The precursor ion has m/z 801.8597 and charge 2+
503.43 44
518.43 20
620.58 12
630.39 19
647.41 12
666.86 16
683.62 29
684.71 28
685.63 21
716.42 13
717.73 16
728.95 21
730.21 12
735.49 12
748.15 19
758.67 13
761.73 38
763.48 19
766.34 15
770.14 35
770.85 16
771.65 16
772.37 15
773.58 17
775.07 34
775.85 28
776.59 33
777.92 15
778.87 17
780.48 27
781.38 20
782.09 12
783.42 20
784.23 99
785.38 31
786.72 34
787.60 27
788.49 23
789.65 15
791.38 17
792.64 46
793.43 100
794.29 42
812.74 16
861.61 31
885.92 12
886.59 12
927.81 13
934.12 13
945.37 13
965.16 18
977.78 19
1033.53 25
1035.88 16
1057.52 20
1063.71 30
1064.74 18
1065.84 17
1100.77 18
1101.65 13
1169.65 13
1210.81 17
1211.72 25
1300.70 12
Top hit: FSSAM(+15.99)SDSGDVSLAGR
Certainty: 90%
Other contenders: none close
Modifications: oxidation on M5 | Chemical formula: C64H103N19O27S | Theoretical neutral mass: 1601.6992 Da | Mass error: +3.6 ppm | Matched intensity: 15% | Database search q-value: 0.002 | Precursor neutral mass: 1601.705 Da | Residues whose order the peaks leave open: F1-A4, S6-D7, S8-G9, D10-V11, S12-L13, A14-R16
Annotation: y5 (503.43), y9 (861.61), y11 (1063.71), y12 (1210.81), b9 (886.59), b13 (1300.70), b12-H2O (1169.65), prec-H2O^2 (792.64), y11 M+1 (1064.74)

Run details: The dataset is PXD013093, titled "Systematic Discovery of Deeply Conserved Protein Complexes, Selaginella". Sample: Selaginella moellendorffii. Sample conditions: run type: fraction series; material: green tissue; extract: native protein extract, size exclusion chromatography; fraction: SEC fraction 12. Protein digestion was performed with trypsin. The instrument used was Orbitrap Fusion Lumos. The fragment scans are low resolution (about ±0.5 m/z).